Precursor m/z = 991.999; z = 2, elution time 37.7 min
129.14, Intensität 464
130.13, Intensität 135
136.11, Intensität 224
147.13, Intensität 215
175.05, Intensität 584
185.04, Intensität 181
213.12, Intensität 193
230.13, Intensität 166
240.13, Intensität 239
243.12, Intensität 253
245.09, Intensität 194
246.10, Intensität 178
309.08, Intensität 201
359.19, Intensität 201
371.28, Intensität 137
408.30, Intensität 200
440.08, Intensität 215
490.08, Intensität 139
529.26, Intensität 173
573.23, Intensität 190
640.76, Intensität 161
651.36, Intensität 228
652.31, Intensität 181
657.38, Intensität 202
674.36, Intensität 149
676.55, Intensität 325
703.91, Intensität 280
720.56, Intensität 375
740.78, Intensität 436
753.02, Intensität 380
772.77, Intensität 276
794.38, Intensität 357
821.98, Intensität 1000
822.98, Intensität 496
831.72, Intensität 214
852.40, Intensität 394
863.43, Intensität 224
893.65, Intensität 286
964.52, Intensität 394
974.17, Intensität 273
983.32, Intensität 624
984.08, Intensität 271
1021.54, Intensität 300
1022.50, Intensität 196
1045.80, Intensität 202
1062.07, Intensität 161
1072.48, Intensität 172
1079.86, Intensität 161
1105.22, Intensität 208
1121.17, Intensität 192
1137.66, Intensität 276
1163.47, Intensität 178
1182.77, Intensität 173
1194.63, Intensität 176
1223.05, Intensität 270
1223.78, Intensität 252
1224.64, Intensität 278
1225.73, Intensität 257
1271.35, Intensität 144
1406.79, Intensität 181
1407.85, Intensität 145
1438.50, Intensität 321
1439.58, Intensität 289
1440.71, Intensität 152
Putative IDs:
* [Gln->pyro-Glu]-QYLDEKSDGAVHQGIIAR (99%)
Modified residues: cyclisation to pyroglutamate on the N-terminus; Formula: C86H135N25O29; Theoretical neutral mass: 1981.9858 Da; Matched intensity: 26%; Backbone bonds with an ion: 10 of 17; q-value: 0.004; Observed mass: 1981.983 Da; Residues whose order the peaks leave open: Q1-D4, K6-D8, A10-V11, G14-I15
Peaks accounted for: 983.32 [precursor-H2O 2+] | 175.05 [y1] | 740.78 [y14 2+] | 964.52 [y9] | 794.38 [y7] | 676.55 [y13 2+] | 1021.54 [y10] | 136.11 [immonium Y] | 657.38 [y6] | 359.19 [y3] | 1022.50 [y10 M+1] | 246.10 [y2] | 529.26 [y5] | 1072.48 [b10-H2O]

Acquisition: The proteins had been digested by trypsin. For these measurements the instrument was Orbitrap Fusion and fragmentation was done by HCD. Fragment tolerance: 0.5 m/z.